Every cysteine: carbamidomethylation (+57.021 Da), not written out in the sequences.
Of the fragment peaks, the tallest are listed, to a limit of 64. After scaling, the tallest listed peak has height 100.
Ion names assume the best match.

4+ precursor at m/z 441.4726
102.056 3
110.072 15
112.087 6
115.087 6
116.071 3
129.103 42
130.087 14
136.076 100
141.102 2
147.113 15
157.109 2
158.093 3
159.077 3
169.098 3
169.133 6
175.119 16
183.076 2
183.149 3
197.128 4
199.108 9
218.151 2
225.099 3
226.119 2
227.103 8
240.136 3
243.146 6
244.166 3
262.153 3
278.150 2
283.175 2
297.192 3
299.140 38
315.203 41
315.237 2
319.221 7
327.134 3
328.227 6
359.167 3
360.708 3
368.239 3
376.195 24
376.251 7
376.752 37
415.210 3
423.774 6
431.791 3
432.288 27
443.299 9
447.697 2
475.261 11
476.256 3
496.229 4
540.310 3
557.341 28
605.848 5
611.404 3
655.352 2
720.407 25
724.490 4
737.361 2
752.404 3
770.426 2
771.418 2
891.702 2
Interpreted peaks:
y1: 175.12
y2: 262.15
y3: 376.20
y4: 475.26
y7: 770.43
b2: 197.13
y1-H2O: 157.11
y1-NH3: 158.09
y3-NH3: 359.17
y6-H2O: 655.35
y7-H2O: 752.40
a2: 169.13
imm E: 102.06
imm H: 110.07
imm R-NH3: 112.09
Proposed peptides:
  VPEAEKDHSPPTVNSR	0.90
Mods: none | Elemental formula: C74H119N23O27 | Calculated monoisotopic mass: 1761.8646 Da | Intensity explained: 17% | Bond coverage: 6 of 15 | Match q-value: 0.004 | Protein match: Uncharacterized protein (NCU06506, Q7RYG9) | Position in protein: 116-131 | Species: Neurospora crassa | Precursor neutral mass: 1761.861 Da

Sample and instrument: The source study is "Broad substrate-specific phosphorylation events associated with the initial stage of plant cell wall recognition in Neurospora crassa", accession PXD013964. This sample is of Neurospora crassa origin. Sample details: strain: FGSC 2489; genotype: wild type; medium: Vogel's salts, pre-grown on 2% sucrose; treatment: D-galacturonic acid + L-rhamnose; dose: 1 mM each; time: 2 minute. Proteolysis was carried out with trypsin. Instrument: Q Exactive.